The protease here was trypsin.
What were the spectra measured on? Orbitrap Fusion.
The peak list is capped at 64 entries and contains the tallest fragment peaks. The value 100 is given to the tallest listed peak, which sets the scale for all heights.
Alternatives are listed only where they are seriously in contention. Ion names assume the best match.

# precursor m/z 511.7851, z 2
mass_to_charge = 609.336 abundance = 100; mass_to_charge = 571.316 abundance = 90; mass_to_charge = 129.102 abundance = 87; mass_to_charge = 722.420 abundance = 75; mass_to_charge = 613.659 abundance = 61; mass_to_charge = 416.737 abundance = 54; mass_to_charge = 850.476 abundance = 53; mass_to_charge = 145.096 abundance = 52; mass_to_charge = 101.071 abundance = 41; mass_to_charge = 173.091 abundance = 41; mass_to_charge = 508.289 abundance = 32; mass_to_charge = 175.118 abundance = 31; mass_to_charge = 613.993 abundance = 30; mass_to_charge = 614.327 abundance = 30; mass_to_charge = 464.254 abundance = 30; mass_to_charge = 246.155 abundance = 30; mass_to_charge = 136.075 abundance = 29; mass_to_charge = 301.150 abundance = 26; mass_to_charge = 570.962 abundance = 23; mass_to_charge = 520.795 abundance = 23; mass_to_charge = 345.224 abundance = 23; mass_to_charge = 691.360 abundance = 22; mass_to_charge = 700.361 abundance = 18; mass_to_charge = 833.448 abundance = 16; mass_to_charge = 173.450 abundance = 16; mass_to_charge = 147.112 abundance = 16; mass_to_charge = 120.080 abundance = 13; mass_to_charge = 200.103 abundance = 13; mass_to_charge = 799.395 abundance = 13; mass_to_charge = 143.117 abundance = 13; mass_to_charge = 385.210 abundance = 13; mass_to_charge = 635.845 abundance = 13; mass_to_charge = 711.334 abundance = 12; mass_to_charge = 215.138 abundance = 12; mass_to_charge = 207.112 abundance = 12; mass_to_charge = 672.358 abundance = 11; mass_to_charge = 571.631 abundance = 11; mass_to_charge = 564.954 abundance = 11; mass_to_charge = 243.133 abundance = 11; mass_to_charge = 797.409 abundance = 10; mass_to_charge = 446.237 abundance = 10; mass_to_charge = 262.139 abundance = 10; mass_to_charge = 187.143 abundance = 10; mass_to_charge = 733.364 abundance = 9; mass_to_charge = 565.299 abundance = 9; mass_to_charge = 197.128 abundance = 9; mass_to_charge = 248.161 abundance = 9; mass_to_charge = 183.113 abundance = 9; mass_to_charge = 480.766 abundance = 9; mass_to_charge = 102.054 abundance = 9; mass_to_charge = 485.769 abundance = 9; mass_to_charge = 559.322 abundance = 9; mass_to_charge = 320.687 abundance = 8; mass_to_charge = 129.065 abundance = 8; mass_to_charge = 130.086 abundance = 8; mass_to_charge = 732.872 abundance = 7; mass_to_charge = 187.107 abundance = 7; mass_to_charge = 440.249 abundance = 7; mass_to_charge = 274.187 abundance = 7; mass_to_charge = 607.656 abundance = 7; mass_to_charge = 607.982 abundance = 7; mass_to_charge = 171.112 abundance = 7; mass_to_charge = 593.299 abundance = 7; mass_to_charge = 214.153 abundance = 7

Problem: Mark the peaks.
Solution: 175.118 [y1 +R], 274.187 [y2 +V], 345.224 [y3 +A], 508.289 [y4 +Y], 609.336 [y5 +T], 722.420 [y6 +I], 850.476 [y7 +Q], 173.091 [b2 +TA], 301.150 [b3 +Q], 833.448 [y7-17], 416.737 [y7-18^2], 145.096 [a2], 101.071 [immonium Q], 136.075 [immonium Y]

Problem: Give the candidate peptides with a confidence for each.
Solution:
- TAQITYAVR 0.99